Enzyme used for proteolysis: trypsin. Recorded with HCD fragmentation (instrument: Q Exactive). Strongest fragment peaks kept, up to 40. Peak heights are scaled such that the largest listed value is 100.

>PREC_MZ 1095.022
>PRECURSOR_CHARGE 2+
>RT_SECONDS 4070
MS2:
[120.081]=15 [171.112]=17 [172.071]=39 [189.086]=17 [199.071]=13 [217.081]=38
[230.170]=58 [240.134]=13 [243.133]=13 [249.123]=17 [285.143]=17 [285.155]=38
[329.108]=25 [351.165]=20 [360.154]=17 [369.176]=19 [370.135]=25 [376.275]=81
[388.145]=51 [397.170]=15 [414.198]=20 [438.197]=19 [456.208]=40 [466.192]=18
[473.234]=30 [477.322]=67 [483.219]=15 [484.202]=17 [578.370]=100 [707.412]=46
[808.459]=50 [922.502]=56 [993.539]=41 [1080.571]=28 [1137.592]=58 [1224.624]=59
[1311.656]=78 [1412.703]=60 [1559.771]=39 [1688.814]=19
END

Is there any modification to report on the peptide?
Modified: yes (a TMT 6/10/11-plex tag on K19).

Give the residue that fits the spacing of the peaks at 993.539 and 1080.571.
The spacing comes out at 87.032. That corresponds to serine (S), residue mass 87.032.

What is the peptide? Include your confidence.
SENGLEFTSSGSANTETTK[+229.1629], high, 99%

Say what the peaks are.
y3 = 578.37 | y1 = 376.28 | y11 = 1311.66 | y2 = 477.32 | y12 = 1412.70 | y10 = 1224.62 | y9 = 1137.59 | whole tag = 230.17 | y6 = 922.50 | b4 = 388.15 | y5 = 808.46 | y4 = 707.41 | y7 = 993.54 | y13 = 1559.77 | internal NG = 172.07 | b2 = 217.08 | internal NGL = 285.16 | y8 = 1080.57 | b4-H2O = 370.14 | internal ENGL = 414.20 | y14 = 1688.81 | internal GL = 171.11 | a4 = 360.15 | b5-NH3 = 484.20 | internal FT = 249.12 | a2 = 189.09 | b5-H2O = 483.22 | Imm-F = 120.08 | internal LE = 243.13 | b2-H2O = 199.07

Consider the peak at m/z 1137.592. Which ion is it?
At m/z 1137.592 the ion is y9, which denotes the last 9 residues (GSANTETTK), charge 1+.

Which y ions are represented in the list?
y1, y2, y3, y4, y5, y6, y7, y8, y9, y10, y11, y12, y13 and y14.

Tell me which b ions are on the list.
b2 and b4.

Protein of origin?
Non-selective voltage-gated ion channel VDAC1 (Vdac1, Q60932), residues 48 to 66.